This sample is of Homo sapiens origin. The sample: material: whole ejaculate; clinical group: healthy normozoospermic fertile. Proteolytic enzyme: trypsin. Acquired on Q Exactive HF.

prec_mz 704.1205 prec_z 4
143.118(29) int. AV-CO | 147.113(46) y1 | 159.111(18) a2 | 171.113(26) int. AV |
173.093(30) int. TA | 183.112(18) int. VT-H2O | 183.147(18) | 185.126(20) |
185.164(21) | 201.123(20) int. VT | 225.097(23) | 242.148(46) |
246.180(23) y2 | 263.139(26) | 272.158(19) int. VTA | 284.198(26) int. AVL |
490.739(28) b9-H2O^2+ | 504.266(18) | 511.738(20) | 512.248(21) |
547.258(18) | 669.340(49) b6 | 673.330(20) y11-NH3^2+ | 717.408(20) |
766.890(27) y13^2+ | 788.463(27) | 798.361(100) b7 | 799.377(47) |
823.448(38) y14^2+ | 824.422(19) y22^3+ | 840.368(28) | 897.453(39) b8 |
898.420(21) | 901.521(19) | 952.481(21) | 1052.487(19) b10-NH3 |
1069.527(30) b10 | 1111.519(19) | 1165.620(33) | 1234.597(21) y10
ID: SVRPNDEVTAVLAVQT[Dehydrated]ELKEC[Carbamidomethyl]M[Oxidation]VVK - long shot, 15%; else SVRPNDEVTAVLAVQTE[Dehydrated]LKEC[Carbamidomethyl]M[Oxidation]VVK - long shot, 10%; else SVRPNDEVTAVLAVQTELKE[Dehydrated]C[Carbamidomethyl]M[Oxidation]VVK - long shot, 10%; else other - likely, 65%
Localization is not certain.
Measured neutral mass: 2812.453 Da